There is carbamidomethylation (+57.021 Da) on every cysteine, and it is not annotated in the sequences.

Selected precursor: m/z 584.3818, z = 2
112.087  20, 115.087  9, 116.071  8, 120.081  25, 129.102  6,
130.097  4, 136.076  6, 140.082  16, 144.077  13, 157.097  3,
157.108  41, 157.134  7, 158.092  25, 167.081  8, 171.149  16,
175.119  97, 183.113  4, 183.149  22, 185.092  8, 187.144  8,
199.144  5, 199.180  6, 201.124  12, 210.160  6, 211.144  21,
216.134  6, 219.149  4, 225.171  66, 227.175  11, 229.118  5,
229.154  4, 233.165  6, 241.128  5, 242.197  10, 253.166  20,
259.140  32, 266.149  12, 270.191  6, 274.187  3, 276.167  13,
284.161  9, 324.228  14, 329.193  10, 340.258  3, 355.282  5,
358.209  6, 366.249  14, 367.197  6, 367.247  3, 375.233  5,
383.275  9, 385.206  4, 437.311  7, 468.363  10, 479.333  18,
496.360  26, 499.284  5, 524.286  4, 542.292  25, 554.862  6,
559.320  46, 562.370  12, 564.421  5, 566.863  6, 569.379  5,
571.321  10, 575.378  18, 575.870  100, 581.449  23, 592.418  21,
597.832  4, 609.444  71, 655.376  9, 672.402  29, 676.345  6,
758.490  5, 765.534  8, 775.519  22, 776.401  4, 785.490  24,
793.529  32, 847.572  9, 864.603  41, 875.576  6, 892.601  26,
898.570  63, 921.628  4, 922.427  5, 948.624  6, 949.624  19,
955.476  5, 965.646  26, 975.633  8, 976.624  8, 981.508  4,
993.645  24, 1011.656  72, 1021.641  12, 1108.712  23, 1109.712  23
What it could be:
* RILILPSVTR, 0.99
Modified residues: none; Error: -0.8 ppm; Backbone bonds with an ion: 8 of 9; Precursor neutral mass: 1166.749 Da; Order not shown by the fragments: P6-S7
Marked peaks: 112.087 is imm. R-NH3 | 157.097 is internal-PS-CO | 157.108 is y1-H2O | 158.092 is y1-NH3 | 167.081 is internal-PS-H2O | 175.119 is y1 | 183.113 is internal-VT-H2O | 183.149 is internal-LP-CO | 185.092 is internal-PS | 199.180 is internal-IL-CO | 201.124 is internal-VT | 211.144 is internal-LP | 227.175 is internal-IL | 242.197 is a2 | 253.166 is b2-NH3 | 259.140 is y2-NH3 | 266.149 is internal-PSV-H2O | 270.191 is b2 | 276.167 is y2 | 284.161 is internal-PSV | 324.228 is internal-ILP | 340.258 is internal-ILI | 355.282 is a3 | 358.209 is y3-NH3 | 366.249 is b3-NH3 | 375.233 is y3 | 383.275 is b3 | 385.206 is internal-PSVT | 437.311 is internal-LILP | 468.363 is a4 | 479.333 is b4-NH3 | 496.360 is b4 | 542.292 is y5-NH3 | 559.320 is y5 | 575.378 is parent-H2O 2+ | 575.870 is parent-NH3 2+ | 581.449 is a5 | 592.418 is b5-NH3 | 609.444 is b5 | 655.376 is y6-NH3 | 672.402 is y6 | 765.534 is a7 | 775.519 is b7-H2O | 785.490 is y7 | 793.529 is b7 | 864.603 is a8 | 875.576 is b8-NH3 | 892.601 is b8 | 898.570 is y8 | 965.646 is a9 | 975.633 is b9-H2O | 976.624 is b9-NH3 | 993.645 is b9 | 1011.656 is y9

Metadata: Origin (species): Homo sapiens. Fragmented using HCD.